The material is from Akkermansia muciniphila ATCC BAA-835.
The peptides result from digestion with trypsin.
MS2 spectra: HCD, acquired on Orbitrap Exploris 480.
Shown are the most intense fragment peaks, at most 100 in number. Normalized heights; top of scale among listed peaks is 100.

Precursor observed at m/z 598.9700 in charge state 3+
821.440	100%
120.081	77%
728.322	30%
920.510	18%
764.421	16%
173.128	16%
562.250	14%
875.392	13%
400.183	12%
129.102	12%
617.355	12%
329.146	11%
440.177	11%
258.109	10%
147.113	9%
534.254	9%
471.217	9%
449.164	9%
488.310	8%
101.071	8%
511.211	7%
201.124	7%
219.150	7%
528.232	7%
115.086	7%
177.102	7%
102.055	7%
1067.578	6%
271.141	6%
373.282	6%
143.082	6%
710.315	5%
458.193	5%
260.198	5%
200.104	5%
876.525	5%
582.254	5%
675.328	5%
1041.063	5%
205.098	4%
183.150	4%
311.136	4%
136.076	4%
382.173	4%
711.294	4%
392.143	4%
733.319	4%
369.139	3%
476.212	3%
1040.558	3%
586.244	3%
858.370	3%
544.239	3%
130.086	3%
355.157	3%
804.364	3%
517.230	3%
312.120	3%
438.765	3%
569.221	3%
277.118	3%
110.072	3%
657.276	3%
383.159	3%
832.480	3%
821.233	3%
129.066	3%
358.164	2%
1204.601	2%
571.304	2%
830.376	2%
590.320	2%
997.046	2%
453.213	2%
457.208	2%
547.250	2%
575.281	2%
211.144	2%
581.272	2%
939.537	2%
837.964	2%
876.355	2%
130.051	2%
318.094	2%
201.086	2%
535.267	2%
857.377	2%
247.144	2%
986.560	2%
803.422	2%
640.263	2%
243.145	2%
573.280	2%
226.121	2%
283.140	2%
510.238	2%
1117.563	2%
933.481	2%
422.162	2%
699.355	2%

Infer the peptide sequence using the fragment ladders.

With a charge of 3+, the precursor at m/z 598.9700 amounts to 1793.888 Da as a neutral molecule.

y-ion ladder, read starting at the C-terminus, from H2O plus a proton (19.018):
y1 147.113: +128.095 = K
y2 260.198: +113.085 = L/I
y3 373.282: +113.084 = L/I
y4 488.310: +115.028 = D
y5 617.355: +129.045 = E
y6 764.421: +147.066 = F
y7 821.440: +57.019 = G
y8 920.510: +99.070 = V
y9 1067.578: +147.068 = F
MH+ - last y ion: 727.32 = an unresolved gap

b ions in order from the N-terminus, measured from a proton (1.007):
b2 143.082: +142.075 = possibly A + A
b3 271.141: +128.059 = Q
b4 400.183: +129.042 = E
b5 471.217: +71.034 = A
b 728.322: +257.105 = possibly A + W, or E + Q
b 875.392: +147.070 = F

These steps get as far as <gap 142.075>QEA<gap 257.105>FVGFEDLLK, leaving the gaps open. Mass does not tell L from I, so L stands for either.

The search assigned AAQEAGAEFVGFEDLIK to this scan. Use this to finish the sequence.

Gap 142.075 -> AA (142.074)
Gap 257.105 -> GAE (257.101)
Whole peptide: calculated 1793.884 Da, measured 1793.888.

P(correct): 99%
Fragment ions:
147.113 y1+
260.198 y2+
373.282 y3+
488.310 y4+
617.355 y5+
764.421 y6+
821.440 y7+
920.510 y8+
1067.578 y9+
143.082 b2+
271.141 b3+
400.183 b4+
471.217 b5+
728.322 b8+
875.392 b9+
129.102 y1-H2O+
130.086 y1-NH3+
803.422 y7-H2O+
382.173 b4-H2O+
383.159 b4-NH3+
453.213 b5-H2O+
510.238 b6-H2O+
511.211 b6-NH3+
581.272 b7-H2O+
582.254 b7-NH3+
710.315 b8-H2O+
711.294 b8-NH3+
857.377 b9-H2O+
858.370 b9-NH3+
115.086 a2+
243.145 a3+
129.066 int. AG
177.102 int. GF-CO
200.104 int. AQ
201.086 int. EA
205.098 int. GF
219.150 int. FV-CO
247.144 int. FV
258.109 int. QE
277.118 int. EF
311.136 int. AQE-H2O
329.146 int. AQE
358.164 int. EDL
392.143 int. FED
449.164 int. GFED
101.071 imm(Q)
102.055 imm(E)
120.081 imm(F)